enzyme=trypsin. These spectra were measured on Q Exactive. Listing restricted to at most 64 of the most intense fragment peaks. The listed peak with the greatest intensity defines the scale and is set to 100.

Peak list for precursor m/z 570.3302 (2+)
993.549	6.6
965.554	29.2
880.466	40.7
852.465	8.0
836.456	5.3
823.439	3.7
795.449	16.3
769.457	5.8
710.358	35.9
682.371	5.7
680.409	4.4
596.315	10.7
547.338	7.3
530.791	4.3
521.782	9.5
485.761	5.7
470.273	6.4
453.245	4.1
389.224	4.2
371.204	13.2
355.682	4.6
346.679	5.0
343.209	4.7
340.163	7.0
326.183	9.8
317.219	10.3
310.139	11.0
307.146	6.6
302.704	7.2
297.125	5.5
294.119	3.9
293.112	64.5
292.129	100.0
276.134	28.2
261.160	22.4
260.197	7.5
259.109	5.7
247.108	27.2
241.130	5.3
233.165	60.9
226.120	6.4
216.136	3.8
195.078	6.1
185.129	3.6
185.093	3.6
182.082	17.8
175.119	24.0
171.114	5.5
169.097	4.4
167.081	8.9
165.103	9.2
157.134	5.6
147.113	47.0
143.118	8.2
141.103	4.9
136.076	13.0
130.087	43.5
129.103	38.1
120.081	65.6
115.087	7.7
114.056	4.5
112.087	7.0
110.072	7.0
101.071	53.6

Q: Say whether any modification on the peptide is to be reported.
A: Yes, it bears acetylation on the N-terminus.

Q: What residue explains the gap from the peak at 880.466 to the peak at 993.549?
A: The gap amounts to 113.083; the matching residue is leucine or isoleucine (L/I) at residue mass 113.084.

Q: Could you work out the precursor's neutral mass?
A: Using (m/z − 1.00728) × 2, the mass is 1138.646 Da.

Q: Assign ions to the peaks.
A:
101.071  imm Q
112.087  imm R-NH3
114.056  b1+
129.103  y1-H2O+
130.087  y1-NH3+
147.113  y1+
260.197  y2+
317.219  y3+
340.163  internal PQN
343.209  a3+
346.679  b6-H2O++
355.682  b6++
371.204  b3+
453.245  internal PQNI
596.315  b5+
710.358  b6+
769.457  y7+
795.449  a7+
823.439  b7+
852.465  a8+
880.466  b8+
965.554  a9+
993.549  b9+

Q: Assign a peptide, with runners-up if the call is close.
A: [+42.0106]-ATRPQNIGIK - very strong, 99%

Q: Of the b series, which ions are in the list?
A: b1, b3, b5, b6, b7, b8 and b9.